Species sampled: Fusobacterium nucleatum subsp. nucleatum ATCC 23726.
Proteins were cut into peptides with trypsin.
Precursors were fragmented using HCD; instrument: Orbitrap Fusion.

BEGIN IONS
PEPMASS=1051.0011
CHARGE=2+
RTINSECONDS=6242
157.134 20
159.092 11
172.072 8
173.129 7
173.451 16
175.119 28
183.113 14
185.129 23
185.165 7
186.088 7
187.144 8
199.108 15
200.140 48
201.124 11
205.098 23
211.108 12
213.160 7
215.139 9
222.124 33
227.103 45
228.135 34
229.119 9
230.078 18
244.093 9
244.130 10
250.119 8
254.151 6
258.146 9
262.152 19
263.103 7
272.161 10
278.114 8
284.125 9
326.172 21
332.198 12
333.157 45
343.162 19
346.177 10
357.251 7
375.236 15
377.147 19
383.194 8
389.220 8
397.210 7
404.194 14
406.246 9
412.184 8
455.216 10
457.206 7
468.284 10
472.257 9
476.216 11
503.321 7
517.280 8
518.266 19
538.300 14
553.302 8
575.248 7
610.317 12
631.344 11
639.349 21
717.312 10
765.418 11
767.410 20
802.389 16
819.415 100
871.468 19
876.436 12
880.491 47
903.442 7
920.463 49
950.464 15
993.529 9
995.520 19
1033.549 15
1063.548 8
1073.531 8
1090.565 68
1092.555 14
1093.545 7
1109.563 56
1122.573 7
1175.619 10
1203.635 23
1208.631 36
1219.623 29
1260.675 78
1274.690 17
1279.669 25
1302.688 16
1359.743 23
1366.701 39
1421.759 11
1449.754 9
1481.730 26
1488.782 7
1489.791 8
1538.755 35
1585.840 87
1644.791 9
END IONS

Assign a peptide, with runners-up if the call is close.
1. NLDNYDSAVNDLQTYISR (confident)

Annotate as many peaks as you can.
1109.563 is y9 | 200.140 is a2 | 880.491 is y7 | 1366.701 is y12 | 1208.631 is y10 | 228.135 is b2 | 175.119 is y1 | 1481.730 is y13 | 1279.669 is y11 | 639.349 is y5 | 767.410 is y6 | 343.162 is b3 | 262.152 is y2 | 995.520 is y8 | 375.236 is y3 | 538.300 is y4 | 211.108 is b2-NH3 | 1644.791 is y14 | 258.146 is SAV internal | 457.206 is b4

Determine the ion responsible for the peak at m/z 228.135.
m/z 228.135 is labelled b2, which refers to the first 2 residues (NL), charge 1+.